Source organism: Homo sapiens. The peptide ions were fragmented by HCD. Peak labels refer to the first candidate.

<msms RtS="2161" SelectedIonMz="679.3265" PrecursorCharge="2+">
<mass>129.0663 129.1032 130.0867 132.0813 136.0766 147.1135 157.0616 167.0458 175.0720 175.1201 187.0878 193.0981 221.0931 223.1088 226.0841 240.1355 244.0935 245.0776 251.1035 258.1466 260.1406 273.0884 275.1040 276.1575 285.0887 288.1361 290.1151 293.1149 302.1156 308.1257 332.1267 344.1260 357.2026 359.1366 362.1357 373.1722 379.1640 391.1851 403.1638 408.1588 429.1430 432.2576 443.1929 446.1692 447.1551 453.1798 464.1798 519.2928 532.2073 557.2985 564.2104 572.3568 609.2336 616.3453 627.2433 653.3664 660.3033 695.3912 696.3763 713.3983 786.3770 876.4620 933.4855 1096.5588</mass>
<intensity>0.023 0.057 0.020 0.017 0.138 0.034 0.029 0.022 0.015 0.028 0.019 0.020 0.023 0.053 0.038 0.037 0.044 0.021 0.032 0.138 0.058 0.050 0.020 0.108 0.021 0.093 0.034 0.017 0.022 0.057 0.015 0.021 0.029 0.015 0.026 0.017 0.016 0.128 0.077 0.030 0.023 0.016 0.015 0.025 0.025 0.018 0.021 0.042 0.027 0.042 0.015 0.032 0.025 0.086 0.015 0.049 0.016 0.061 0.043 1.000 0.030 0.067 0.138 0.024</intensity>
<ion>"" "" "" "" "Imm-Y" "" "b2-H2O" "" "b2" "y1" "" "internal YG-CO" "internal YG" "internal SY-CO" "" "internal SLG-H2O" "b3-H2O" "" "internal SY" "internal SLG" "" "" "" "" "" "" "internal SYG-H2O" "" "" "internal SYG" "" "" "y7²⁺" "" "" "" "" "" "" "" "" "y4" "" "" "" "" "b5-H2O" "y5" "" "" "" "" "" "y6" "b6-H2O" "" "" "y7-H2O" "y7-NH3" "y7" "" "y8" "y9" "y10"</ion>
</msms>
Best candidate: SSSYGYPPSSLGR 99%
Modifications: none
Observed mass: 1356.638 Da
Residues the ladder does not order: S10-G12